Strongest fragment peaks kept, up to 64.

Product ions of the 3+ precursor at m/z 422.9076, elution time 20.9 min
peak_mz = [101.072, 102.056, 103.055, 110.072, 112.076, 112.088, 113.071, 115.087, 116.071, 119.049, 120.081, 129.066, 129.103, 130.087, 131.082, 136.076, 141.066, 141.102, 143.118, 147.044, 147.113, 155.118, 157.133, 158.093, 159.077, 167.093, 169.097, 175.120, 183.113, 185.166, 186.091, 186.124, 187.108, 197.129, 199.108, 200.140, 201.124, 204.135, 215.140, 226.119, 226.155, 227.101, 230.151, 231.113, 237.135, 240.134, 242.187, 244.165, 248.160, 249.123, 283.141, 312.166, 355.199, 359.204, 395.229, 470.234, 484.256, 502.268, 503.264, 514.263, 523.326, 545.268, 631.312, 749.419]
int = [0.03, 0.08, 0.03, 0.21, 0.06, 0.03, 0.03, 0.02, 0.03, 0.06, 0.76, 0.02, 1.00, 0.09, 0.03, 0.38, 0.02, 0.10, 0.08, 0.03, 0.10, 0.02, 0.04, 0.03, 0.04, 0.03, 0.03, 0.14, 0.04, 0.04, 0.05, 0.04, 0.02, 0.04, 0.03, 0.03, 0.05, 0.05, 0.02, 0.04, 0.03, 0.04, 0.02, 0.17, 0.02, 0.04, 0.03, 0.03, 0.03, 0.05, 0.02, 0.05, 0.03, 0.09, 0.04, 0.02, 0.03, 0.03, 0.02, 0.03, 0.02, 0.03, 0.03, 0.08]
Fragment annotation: y1 at 147.113 | y2 at 248.160 | y3 at 395.229 | y4 at 523.326 | y6 at 749.419 | y1-H2O at 129.103 | y1-NH3 at 130.087 | y2-H2O at 230.151 | y2-NH3 2+ at 116.071 | a1 at 102.056 | a2 at 249.123 | int KPE at 355.199 | int PEKF at 502.268 | immonium F at 120.081
Proposed sequence: EFLKPEKFTK
Estimated probability: 0.99
Modifications: none; Chemical formula: C61H95N13O16; Mass error: -0.8 ppm; Cleavages seen: 5 of 9; From protein: Prolyl 3-hydroxylase OGFOD1 (OGFOD1, Q8N543); Location: 297-306; Residues the ladder does not order: E1-K4, P5-E6

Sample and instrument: Species: Homo sapiens. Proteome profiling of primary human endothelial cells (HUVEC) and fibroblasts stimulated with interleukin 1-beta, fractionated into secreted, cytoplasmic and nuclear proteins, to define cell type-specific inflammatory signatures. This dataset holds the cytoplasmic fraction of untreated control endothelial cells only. Cells fractionated into secreted, cytoplasmic and nuclear proteins; cytoplasmic proteins digested for data-dependent bottom-up LC-MS/MS on a Q Exactive Orbitrap; MaxQuant label-free quantification. Sample conditions: strain: HUVEC (primary human umbilical vein endothelial cells); material: endothelial cells; extract: cytoplasmic protein fraction; treatment: untreated control; method: Q Exactive, data-dependent acquisition, label-free. Peptides were produced with trypsin as the protease. The peptide ions were fragmented by HCD.